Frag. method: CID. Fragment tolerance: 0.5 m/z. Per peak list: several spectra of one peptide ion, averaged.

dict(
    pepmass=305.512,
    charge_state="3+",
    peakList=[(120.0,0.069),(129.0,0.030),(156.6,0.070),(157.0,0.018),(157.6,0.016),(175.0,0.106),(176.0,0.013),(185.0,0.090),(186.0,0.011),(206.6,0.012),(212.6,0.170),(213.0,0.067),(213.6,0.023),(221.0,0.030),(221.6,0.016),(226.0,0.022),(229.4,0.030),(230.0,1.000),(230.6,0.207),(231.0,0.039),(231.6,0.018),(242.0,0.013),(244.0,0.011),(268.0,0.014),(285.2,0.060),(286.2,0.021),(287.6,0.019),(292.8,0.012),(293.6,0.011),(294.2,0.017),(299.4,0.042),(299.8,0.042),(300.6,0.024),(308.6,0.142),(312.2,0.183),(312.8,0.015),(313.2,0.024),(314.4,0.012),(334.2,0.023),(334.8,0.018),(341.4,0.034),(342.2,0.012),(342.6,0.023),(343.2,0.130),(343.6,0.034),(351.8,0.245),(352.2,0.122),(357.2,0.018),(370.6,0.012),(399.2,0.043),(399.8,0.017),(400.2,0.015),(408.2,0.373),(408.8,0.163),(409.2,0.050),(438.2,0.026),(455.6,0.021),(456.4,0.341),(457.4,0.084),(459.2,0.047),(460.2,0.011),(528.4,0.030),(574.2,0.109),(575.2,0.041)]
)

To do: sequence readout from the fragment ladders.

With a charge of 3+, the precursor at m/z 305.512 amounts to 913.514 Da as a neutral molecule.

The y-ion series, read from the C-terminus, with a start of 19.018 (water plus a proton):
y1 175.0: +156.0 = R
y2 312.2: +137.2 = H
y3 459.2: +147.0 = F
y4 574.2: +115.0 = D
Final y -> MH+: 340.3 = a gap, not read here

b ladder, starting at 1.007 for a proton, read from the N-terminus:
b2 213.0: +212.0 = a gap consistent with D + P, or L/I + V
b4 456.4: +243.4 = a gap consistent with D + K/Q, or E + N, or G + W, or R + S
Beyond the last b ion, up to the whole peptide (MH+, less water): 440.1 = a gap, not read here

Joining the ladders at b 213.0 and y 574.2: 128.3 = K/Q

That gives [212.0](K/Q)DFHR; these steps do not settle the rest.

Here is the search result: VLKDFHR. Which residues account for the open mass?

Gap 212.0 -> VL (212.152)
Whole peptide: calculated 913.513 Da, measured 913.514.

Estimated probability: 0.99
What each peak is:
230.0 y3²⁺
408.2 y6²⁺
456.4 b4
351.8 y5²⁺
312.2 y2
574.2 y4
175.0 y1
185.0 a2
457.4 b4+i
120.0 immonium F
213.0 b2
459.2 y3
575.2 y4+i
460.2 y3+i